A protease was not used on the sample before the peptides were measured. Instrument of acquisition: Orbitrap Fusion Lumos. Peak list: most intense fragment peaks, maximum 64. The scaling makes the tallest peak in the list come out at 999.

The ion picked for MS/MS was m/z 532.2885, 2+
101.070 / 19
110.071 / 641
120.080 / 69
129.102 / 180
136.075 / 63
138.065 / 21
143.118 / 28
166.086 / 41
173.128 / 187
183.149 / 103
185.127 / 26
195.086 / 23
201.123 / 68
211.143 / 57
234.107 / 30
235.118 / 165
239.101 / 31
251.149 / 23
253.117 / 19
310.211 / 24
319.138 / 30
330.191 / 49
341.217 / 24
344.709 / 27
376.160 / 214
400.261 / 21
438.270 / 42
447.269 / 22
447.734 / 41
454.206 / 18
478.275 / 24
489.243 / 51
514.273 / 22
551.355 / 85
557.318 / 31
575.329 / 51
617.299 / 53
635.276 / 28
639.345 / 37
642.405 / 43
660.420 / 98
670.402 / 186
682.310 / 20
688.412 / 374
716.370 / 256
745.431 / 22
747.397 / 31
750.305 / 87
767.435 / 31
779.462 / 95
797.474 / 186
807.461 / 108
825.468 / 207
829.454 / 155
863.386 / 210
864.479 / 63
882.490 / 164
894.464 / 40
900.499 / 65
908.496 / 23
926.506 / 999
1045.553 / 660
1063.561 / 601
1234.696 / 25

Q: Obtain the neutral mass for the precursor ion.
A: 1062.562 Da, found by subtracting 1.00728 from the m/z and multiplying the difference by 2.

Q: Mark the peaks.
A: 239.101 (y(2)) | 376.160 (y(3)) | 489.243 (y(4)) | 617.299 (y(5)) | 716.370 (y(6)) | 829.454 (y(7)) | 926.506 (y(8)) | 235.118 (b(2)) | 447.269 (b(4)) | 575.329 (b(5)) | 688.412 (b(6)) | 344.709 (b(6)(2+)) | 825.468 (b(7)) | 882.490 (b(8)) | 330.191 (b(3)-H2O) | 557.318 (b(5)-H2O) | 670.402 (b(6)-H2O) | 807.461 (b(7)-H2O) | 864.479 (b(8)-H2O) | 660.420 (a(6)) | 797.474 (a(7)) | 1063.561 (p) | 183.149 (int(PI-CO)) | 195.086 (int(HG)) | 211.143 (int(PI)) | 251.149 (int(LH)) | 310.211 (int(PIV)) | 341.217 (int(IVQ)) | 438.270 (int(PIVQ)) | 478.275 (int(VQLH)) | 551.355 (int(PIVQL)) | 101.070 (immonium Q) | 110.071 (immonium H) | 136.075 (immonium Y)

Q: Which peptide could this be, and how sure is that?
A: HPIVQLHGY, near certain